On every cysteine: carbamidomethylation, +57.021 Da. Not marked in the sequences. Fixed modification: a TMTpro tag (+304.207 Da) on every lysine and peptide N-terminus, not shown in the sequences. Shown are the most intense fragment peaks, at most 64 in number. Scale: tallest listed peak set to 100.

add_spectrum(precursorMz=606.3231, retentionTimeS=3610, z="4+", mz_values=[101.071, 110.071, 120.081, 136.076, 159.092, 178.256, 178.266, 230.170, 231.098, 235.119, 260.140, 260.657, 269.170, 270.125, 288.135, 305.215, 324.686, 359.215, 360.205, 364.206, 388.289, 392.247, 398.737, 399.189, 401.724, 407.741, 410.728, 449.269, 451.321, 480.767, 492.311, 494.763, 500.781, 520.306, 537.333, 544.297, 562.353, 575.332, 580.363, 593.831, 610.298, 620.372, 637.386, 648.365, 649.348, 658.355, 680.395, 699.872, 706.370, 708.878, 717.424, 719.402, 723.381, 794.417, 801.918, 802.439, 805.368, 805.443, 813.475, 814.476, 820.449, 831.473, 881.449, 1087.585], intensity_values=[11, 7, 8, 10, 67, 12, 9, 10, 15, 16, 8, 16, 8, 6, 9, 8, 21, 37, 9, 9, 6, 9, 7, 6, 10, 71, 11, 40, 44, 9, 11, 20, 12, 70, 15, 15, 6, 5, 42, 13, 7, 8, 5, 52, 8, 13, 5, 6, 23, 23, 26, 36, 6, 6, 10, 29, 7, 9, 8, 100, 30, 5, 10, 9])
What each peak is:
- 814.48: y4
- 407.74: y4(2+)
- 520.31: b3
- 159.09: imm(W)
- 648.37: b4
- 451.32: y1
- 580.36: y2
- 449.27: b2
- 359.22: y3(2+)
- 719.40: b5
- 820.45: b6
- 802.44: b6-18
- 717.42: y3
- 708.88: y9(2+)
- 235.12: PH internal
- 544.30: y6(2+)
- 231.10: TE internal
- 658.36: y8(2+)
- 593.83: y7(2+)
- 500.78: y5(2+)
- 101.07: imm(Q)
- 492.31: a3
- 801.92: y10(2+)
- 288.14: TW internal
- 1087.59: y6
- 392.25: b1
- 620.37: a4
- 305.22: intact tag
- 649.35: y8-18(2+)
- 260.14: TW-28 internal
- 110.07: imm(H)
- 398.74: y4-18(2+)
- 699.87: y9-18(2+)
- 562.35: y2-18
- 270.13: TW-18 internal
Proposed sequence: SGAQATWTEVSWPHEK
Conf.: 99%
Theoretical neutral mass: 2421.2574 Da | Precursor mass error: +2.4 ppm | Intensity explained: 75% | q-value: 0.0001 | Protein match: Hemopexin (Hpx, Q91X72) | Residues: 385-400 | Species: Mus musculus | Precursor neutral mass: 2421.263 Da

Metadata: The sample analysed here came from Mus musculus. Sample details: material: heart. Protease: trypsin. The instrument was Orbitrap Fusion Lumos, and the fragmentation method was HCD.